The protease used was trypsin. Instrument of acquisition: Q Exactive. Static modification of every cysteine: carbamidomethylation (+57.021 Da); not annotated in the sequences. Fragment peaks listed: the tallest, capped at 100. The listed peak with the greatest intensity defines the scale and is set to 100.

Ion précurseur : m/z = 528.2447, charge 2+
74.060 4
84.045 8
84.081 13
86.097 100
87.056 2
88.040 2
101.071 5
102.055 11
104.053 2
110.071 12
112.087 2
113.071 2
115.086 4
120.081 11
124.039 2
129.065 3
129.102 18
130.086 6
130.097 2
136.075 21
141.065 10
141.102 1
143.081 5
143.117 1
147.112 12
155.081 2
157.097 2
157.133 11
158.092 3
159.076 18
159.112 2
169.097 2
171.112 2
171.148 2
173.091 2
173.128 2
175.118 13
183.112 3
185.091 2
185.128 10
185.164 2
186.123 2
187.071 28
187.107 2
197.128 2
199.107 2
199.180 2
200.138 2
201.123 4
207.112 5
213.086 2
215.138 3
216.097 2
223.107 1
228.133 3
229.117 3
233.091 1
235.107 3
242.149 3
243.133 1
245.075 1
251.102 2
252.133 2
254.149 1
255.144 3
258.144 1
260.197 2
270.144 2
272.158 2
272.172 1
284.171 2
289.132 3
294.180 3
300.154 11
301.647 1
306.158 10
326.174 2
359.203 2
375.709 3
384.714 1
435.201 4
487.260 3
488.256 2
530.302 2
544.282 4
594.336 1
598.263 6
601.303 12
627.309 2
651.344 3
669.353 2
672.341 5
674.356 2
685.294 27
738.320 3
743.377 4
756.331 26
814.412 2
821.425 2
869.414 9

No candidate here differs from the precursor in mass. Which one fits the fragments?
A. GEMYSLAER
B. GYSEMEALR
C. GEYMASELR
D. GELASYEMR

D: GELASYEMR. Totals of matched b and y ions: 3 for A, 1 for B, 3 for C and 9 for D.

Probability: 99%
Peak annotations:
84.045,immonium E-H2O
86.097,immonium L/I
102.055,immonium E
104.053,immonium M
112.087,immonium R-NH3
136.075,immonium Y
157.133,int(LA-CO)
158.092,y_1-NH3
159.076,a_2
175.118,y_1
185.128,int(LA)
187.071,b_2
215.138,int(EL-CO)
223.107,int(SY-CO)
233.091,int(SY-H2O)
243.133,int(EL)
251.102,int(SY)
272.158,a_3
289.132,y_2-NH3
300.154,b_3
306.158,y_2
435.201,y_3
598.263,y_4
685.294,y_5
738.320,y_6-H2O
756.331,y_6
869.414,y_7